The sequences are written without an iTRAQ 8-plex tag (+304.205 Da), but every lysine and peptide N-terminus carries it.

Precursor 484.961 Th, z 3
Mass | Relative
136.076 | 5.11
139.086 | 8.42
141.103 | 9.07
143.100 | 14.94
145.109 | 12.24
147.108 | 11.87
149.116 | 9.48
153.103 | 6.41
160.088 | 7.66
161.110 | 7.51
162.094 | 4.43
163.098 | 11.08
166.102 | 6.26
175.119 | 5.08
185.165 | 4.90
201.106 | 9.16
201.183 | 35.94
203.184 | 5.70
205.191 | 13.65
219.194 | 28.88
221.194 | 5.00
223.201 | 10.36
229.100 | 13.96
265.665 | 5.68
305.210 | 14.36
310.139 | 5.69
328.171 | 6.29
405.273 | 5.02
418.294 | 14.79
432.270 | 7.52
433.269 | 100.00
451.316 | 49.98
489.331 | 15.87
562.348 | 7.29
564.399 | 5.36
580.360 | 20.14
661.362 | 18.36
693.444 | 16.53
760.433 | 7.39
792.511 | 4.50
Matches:
1. QPMVLEK: 99%
Modifications: only the fixed ones
Calculated monoisotopic mass: 1451.8631 Da
Matched intensity: 48%
Backbone bonds with an ion: 5 of 6
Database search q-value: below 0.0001
Protein match: Elongation factor Tu (A0A3Q1FWW2)
Neutral mass: 1451.861 Da
Residues whose order the peaks leave open: P2-M3
Matched peaks: int(PM-CO) = 201.106, int(PM) = 229.100, whole tag = 305.210, a1+ = 405.273, b1+ = 433.269, y1+ = 451.316, y2-H2O+ = 562.348, y2+ = 580.360, b3+ = 661.362, y3+ = 693.444, b4+ = 760.433, y4+ = 792.511

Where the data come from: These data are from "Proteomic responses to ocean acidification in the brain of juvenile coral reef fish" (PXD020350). Sample: Acanthochromis polyacanthus. Digestion enzyme: trypsin. Mass spectrometer used: Q Exactive HF.